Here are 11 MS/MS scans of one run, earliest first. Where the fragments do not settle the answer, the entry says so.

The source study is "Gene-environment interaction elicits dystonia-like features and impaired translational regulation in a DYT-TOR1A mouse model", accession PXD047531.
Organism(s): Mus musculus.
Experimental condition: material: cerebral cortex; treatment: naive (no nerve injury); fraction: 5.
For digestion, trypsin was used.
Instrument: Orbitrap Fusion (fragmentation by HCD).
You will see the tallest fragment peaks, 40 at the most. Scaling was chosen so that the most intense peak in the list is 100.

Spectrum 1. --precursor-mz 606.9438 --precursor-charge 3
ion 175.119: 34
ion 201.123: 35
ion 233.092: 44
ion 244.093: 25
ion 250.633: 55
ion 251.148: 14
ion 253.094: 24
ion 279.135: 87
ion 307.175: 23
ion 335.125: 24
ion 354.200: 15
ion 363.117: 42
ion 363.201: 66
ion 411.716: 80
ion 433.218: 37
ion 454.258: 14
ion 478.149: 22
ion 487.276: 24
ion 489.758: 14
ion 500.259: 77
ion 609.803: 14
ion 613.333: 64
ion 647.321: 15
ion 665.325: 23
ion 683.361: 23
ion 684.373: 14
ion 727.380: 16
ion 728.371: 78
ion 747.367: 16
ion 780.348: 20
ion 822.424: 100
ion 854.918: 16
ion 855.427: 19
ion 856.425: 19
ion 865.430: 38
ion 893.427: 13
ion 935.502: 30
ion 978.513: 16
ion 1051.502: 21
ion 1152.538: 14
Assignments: b3 = 244.09; y3-H2O = 487.28; y4 = 665.33; y5 = 780.35; y6 = 893.43; y8 = 1051.50; y9 = 1152.54
Peptide: GADIM(+15.99)YTGTLDC(+57.02)W(+15.99)RK
Posterior probability: 40%
Close rivals: other (60%)

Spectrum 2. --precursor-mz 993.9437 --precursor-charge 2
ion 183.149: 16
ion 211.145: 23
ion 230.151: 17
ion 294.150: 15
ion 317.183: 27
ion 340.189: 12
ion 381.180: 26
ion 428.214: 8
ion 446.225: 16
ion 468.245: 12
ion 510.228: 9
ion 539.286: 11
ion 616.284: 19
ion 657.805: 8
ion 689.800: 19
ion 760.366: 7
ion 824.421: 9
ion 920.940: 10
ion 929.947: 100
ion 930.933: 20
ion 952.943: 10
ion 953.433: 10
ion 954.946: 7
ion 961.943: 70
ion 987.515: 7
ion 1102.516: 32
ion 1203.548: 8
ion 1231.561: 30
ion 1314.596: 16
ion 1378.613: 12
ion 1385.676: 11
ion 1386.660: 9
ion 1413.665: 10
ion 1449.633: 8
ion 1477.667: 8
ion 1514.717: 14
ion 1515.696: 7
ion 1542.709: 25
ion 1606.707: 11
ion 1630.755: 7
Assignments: y2-CH4SO = 230.15; y2 = 294.15; y3-CH4SO = 317.18; y3 = 381.18; y4-CH4SO = 446.23; y4 = 510.23; b11++ = 689.80; parent-CH4SO++ = 961.94; b11 = 1378.61; b12 = 1477.67; b13 = 1606.71
Peptide: (+42.01)-LAEQAERYDEMVESM(+15.99)K
Posterior probability: 30%
Close rivals: other (70%)

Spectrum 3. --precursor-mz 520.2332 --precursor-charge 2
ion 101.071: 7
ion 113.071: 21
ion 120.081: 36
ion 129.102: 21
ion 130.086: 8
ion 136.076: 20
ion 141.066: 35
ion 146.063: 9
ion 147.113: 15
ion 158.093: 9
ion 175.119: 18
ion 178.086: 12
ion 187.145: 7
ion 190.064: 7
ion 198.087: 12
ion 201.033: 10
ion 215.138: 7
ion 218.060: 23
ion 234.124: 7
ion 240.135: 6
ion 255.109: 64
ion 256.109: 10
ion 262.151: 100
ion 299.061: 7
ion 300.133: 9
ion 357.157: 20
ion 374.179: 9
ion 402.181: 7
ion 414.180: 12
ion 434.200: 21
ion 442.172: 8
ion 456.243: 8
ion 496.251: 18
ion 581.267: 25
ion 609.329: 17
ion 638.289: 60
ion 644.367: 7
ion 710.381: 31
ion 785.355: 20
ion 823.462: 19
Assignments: a2 = 113.07; imm. F = 120.08; b2 = 141.07; y1-NH3 = 158.09; y1 = 175.12; b3 = 255.11; y2 = 262.15; a4 = 374.18; b4 = 402.18; y4 = 434.20; b5-NH3 = 442.17; y5 = 581.27; y6 = 638.29; y7 = 785.36
Peptide: (+26.02)-GGNFGFGDSR
Posterior probability: 90%
Calculated mass: 1038.4519 Da
Backbone bonds with an ion: 7 of 9
Residues whose order the peaks leave open: G1-G2, G7-D8

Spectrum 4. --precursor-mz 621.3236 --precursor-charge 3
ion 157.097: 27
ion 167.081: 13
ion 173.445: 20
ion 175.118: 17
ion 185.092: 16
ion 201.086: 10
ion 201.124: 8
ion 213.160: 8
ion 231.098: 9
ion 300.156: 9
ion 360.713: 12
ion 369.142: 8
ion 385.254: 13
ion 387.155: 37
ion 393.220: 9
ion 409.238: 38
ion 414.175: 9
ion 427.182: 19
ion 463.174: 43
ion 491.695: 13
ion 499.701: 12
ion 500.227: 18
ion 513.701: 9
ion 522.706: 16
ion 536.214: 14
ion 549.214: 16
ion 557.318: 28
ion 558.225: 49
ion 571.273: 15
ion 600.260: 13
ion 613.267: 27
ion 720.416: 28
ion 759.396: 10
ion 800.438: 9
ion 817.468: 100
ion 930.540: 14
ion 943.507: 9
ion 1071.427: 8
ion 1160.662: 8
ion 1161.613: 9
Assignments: a2 = 157.10; b2-H2O = 167.08; y1 = 175.12; b2 = 185.09; int TE = 231.10; int DIA = 300.16; y6++ = 360.71; b4-H2O = 369.14; y3 = 385.25; b4 = 387.16; y7++ = 409.24; b5 = 500.23; b6 = 571.27; y6 = 720.42; y7-NH3 = 800.44; y7 = 817.47; y8 = 930.54; y10 = 1160.66
Peptide: (+42.01)-AASDIAMTELPPTHPIR
Posterior probability: 90%
Calculated mass: 1860.9404 Da
Backbone bonds with an ion: 10 of 16
Residues whose order the peaks leave open: A1-A2, S3-D4, T8-E9, P12-H14, P15-I16

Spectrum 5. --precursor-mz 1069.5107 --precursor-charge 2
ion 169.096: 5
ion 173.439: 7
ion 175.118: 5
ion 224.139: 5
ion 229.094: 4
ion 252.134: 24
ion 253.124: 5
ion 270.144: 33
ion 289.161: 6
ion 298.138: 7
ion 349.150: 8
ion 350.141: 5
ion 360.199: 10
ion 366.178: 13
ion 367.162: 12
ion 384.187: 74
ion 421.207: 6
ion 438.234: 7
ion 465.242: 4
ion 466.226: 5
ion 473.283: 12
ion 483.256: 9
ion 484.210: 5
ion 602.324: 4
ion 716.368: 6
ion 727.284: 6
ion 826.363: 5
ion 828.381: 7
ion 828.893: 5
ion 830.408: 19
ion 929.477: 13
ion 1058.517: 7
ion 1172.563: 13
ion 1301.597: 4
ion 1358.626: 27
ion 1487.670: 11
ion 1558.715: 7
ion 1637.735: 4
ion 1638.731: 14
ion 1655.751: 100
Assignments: int PA = 169.10; y1 = 175.12; int NN = 229.09; b2-H2O = 252.13; b2 = 270.14; y2 = 289.16; int PAE = 298.14; y3 = 360.20; b3-H2O = 366.18; b3-NH3 = 367.16; b3 = 384.19; b4-H2O = 465.24; b4-NH3 = 466.23; y4 = 473.28; b4 = 483.26; y5 = 602.32; y6 = 716.37; y15++ = 828.38; y7 = 830.41; y8 = 929.48; y9 = 1058.52; y10 = 1172.56; y11 = 1301.60; y12 = 1358.63; y13 = 1487.67; y14 = 1558.72; y15-H2O = 1637.74; y15-NH3 = 1638.73; y15 = 1655.75
Peptide: (+42.01)-INNVPAEGENEVNNELANR
Posterior probability: 75%
Close rivals: other (25%)

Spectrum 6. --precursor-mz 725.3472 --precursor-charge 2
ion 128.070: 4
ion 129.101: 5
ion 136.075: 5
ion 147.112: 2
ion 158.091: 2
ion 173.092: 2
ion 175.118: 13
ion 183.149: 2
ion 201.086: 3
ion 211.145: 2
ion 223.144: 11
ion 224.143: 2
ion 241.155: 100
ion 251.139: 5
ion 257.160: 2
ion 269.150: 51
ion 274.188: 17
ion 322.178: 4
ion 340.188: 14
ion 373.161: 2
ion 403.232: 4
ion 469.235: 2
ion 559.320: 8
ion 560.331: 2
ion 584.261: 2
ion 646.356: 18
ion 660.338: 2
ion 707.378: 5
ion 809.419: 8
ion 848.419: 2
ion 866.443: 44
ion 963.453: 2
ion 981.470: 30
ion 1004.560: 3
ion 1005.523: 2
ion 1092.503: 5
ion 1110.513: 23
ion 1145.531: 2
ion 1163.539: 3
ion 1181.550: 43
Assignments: a1 = 128.07; imm. Y = 136.08; y1-NH3 = 158.09; int AE-CO = 173.09; y1 = 175.12; int AE = 201.09; a2 = 241.16; b2-H2O = 251.14; y2-NH3 = 257.16; b2 = 269.15; y2 = 274.19; b3-H2O = 322.18; b3 = 340.19; y3 = 403.23; b4 = 469.24; y5 = 559.32; b5 = 584.26; y6 = 646.36; y7 = 809.42; y8-H2O = 848.42; y8 = 866.44; y9-H2O = 963.45; y9 = 981.47; y10-H2O = 1092.50; y10 = 1110.51; y11-H2O = 1163.54; y11 = 1181.55
Peptide: (+26.02)-ELAEDGYSGVEVR
Posterior probability: 80%
Close rivals: other (20%)

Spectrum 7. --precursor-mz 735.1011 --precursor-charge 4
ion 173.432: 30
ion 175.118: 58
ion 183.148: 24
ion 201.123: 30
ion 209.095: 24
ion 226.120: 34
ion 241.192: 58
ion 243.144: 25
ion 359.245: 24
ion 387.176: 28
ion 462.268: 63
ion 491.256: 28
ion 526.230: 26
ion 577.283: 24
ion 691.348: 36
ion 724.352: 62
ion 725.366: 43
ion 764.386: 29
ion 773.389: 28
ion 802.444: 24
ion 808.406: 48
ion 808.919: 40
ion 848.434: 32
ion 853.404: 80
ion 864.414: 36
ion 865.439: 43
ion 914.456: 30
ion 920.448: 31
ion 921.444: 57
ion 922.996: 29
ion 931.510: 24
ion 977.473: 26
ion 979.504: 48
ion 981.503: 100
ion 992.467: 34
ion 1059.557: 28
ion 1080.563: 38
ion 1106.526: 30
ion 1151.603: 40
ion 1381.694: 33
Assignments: y1 = 175.12; int SI = 201.12; a2 = 241.19; y4 = 462.27; y8++ = 491.26; y5 = 577.28; y12++ = 691.35; y6 = 724.35; y14++ = 808.41; y7 = 853.40; b7 = 864.41; y8 = 981.50; b8 = 992.47; y9 = 1080.56; b9 = 1106.53; y10 = 1151.60; y12 = 1381.69
Peptide: (+42.01)-LLEAHEEQNSEAYTEAVKEFDSISR
Posterior probability: 80%
Close rivals: other (20%)

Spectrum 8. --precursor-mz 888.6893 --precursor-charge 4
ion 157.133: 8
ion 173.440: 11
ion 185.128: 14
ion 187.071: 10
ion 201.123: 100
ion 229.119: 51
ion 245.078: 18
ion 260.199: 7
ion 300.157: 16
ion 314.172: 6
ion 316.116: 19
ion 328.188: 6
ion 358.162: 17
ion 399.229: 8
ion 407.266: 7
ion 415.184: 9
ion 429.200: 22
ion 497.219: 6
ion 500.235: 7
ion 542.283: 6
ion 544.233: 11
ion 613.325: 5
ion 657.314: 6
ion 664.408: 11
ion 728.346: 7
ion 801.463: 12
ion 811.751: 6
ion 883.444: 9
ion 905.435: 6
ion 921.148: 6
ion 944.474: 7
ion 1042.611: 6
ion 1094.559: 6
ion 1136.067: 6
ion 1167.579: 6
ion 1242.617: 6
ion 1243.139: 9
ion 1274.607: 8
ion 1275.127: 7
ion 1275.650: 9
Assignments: int LA-CO = 157.13; int LA = 185.13; int AD = 187.07; a2 = 201.12; b2 = 229.12; int DE = 245.08; y2 = 260.20; b3 = 300.16; int ELA = 314.17; int ADE = 316.12; int LVD = 328.19; int DEL = 358.16; int ALVD = 399.23; y3 = 407.27; b4 = 415.18; int LADE = 429.20; b5 = 544.23; b6 = 657.31; y6 = 664.41; b7 = 728.35; y7 = 801.46; y15++ = 883.44; y9 = 1042.61
Peptide: DLADELALVDVM(+15.99)EDKLKGEM(+31.99)MDLQHGSLFLK
Posterior probability: 15%
Close rivals: DLADELALVDVM(+15.99)EDKLKGEMM(+31.99)DLQHGSLFLK (15%); other (70%)

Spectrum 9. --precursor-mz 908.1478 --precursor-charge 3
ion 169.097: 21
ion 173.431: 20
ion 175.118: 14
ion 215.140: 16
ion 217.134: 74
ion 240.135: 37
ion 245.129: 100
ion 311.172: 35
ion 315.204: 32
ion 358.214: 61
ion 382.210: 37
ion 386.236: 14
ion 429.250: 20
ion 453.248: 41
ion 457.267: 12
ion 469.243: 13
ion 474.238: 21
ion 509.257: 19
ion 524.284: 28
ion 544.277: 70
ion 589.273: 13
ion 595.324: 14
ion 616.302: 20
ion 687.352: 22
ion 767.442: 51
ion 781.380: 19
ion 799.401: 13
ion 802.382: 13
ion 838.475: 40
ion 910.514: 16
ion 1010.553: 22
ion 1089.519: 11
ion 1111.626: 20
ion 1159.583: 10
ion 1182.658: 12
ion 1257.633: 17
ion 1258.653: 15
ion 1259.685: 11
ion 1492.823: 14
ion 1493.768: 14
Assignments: int AP = 169.10; a2 = 217.13; int AAP = 240.14; b2 = 245.13; int AAAP = 311.17; y3 = 315.20; b3 = 358.21; int PAAAA = 382.21; y4 = 386.24; b4 = 429.25; int PAAAAA = 453.25; int PSAFA = 474.24; b5 = 544.28; y9 = 767.44; b8 = 799.40; y10 = 838.48; y13 = 1111.63; b12 = 1159.58; y14 = 1182.66; y18 = 1492.82
Peptide: (+26.02)-AFLADPSAFAAAAPAAAATTAAPAAAAAPAK
Posterior probability: 40%
Close rivals: other (60%)

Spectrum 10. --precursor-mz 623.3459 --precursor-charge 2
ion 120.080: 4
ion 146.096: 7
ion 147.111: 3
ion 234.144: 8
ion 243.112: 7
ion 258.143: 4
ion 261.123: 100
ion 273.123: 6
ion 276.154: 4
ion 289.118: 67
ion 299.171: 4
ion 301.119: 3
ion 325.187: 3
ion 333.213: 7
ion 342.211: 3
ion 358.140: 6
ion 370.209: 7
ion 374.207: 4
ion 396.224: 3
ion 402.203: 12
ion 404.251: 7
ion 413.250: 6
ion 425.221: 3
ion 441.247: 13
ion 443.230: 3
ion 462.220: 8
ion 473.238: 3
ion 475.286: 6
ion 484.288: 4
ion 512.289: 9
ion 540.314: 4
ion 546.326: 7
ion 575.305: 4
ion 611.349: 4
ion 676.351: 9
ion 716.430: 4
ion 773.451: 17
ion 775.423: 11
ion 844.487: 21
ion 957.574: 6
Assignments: imm. F = 120.08; y1 = 147.11; y2 = 234.14; int AVS = 258.14; a2 = 261.12; b2 = 289.12; int LAGG = 299.17; y3 = 333.21; a3 = 374.21; b3 = 402.20; y4 = 404.25; b4 = 473.24; y5 = 475.29; y6 = 546.33; y8 = 716.43; y9 = 773.45; y10 = 844.49; y11 = 957.57
Peptide: (+26.02)-DFLAGGIAAAVSK
Posterior probability: 85%
Close rivals: other (15%)
Calculated mass: 1244.6765 Da
Backbone bonds with an ion: 10 of 12
Residues whose order the peaks leave open: D1-F2, G6-I7

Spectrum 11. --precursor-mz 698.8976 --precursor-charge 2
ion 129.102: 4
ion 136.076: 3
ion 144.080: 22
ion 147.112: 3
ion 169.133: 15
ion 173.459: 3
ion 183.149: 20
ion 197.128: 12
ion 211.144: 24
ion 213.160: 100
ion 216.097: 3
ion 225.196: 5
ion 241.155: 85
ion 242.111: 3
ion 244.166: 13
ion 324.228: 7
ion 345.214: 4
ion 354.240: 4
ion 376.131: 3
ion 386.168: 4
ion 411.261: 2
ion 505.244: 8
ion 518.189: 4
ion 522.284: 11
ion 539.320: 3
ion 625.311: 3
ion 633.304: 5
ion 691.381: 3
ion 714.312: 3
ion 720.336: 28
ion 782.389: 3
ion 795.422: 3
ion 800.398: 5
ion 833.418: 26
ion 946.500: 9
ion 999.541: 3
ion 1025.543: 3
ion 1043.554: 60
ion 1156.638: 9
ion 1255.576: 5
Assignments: y1-H2O = 129.10; y1 = 147.11; int IP-CO = 183.15; int IP = 211.14; a2 = 213.16; int SQ = 216.10; b2 = 241.16; y2 = 244.17; int IIP = 324.23; y3 = 345.21; b3 = 354.24; int SQC(+57.02) = 376.13; int PLIS = 411.26; y4 = 505.24; y9++ = 522.28; int PLISQ = 539.32; y5 = 633.30; y6 = 720.34; y7 = 833.42; y8 = 946.50; y9-H2O = 1025.54; y9 = 1043.55; y10 = 1156.64
Peptide: (+26.02)-TIIPLISQC(+57.02)TPK
Posterior probability: 80%
Close rivals: other (20%)